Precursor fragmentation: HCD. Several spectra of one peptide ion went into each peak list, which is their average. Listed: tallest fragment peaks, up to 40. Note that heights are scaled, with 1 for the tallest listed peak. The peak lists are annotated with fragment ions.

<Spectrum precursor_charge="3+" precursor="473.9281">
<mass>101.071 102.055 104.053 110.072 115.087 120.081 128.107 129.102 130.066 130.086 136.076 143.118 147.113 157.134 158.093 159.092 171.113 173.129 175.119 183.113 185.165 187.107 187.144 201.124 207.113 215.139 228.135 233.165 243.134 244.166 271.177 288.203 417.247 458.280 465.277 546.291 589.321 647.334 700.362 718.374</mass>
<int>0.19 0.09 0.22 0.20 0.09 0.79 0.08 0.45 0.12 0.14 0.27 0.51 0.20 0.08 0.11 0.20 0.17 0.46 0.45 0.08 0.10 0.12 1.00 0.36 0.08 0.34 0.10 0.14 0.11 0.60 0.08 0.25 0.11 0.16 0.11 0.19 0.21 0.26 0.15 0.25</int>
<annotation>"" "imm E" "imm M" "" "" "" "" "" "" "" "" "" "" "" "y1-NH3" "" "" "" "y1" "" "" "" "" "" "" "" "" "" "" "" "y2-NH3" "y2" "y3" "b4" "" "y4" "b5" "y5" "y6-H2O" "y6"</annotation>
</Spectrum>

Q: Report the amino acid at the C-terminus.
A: Arginine, i.e. R.

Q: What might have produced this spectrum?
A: KVVMMLATEELR - 0.99

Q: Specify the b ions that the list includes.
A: b4 and b5.